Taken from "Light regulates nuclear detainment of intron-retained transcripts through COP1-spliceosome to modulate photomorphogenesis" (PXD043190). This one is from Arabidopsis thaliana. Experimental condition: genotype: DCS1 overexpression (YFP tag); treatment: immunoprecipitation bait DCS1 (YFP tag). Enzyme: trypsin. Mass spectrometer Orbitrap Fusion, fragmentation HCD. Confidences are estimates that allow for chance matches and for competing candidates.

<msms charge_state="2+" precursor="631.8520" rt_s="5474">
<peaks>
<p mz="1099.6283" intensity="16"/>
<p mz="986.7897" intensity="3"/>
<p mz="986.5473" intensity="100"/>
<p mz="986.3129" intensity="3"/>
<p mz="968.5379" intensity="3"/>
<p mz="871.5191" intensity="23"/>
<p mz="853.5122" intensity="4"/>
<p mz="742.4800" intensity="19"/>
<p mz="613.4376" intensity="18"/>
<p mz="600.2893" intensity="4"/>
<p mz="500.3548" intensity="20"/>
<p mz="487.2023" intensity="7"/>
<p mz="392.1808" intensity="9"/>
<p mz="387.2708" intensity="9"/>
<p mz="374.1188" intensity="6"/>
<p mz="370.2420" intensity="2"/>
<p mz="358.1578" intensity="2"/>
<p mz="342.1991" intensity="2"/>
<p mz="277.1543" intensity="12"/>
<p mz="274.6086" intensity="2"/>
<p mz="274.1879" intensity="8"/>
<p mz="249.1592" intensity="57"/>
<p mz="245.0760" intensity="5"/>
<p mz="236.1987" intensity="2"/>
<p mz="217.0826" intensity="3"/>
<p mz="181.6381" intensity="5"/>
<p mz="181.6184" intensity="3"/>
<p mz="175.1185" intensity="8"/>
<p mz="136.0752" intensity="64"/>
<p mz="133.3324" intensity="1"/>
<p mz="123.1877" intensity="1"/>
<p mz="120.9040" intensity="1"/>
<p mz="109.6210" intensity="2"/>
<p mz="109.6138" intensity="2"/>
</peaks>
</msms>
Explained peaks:
175.1185	y1 +R
274.1879	y2 +V
387.2708	y3 +I
500.3548	y4 +L
613.4376	y5 +I
742.4800	y6 +E
871.5191	y7 +E
986.5473	y8 +D
1099.6283	y9 +L
277.1543	b2 +YL
392.1808	b3 +D
370.2420	y3-NH3
853.5122	y7-H2O
968.5379	y8-H2O
249.1592	a2
217.0826	internal DE-CO
245.0760	internal DE
358.1578	internal LDE
374.1188	internal DEE
487.2023	internal LDEE
136.0752	Y immonium
Proposed peptide: YLDEEILIVR (confident)
Formula: C58H95N13O18
Theoretical neutral mass: 1261.6918 Da
Share of listed intensity explained: 92%
Bonds covered: 9 of 9
Protein: Probable plastid-lipid-associated protein 13, chloroplastic (PAP13, Q8S9M1)
Protein positions: 263-272
Species: Arabidopsis thaliana
Cleavage: one end was not made by the enzyme
Order taken from the database: none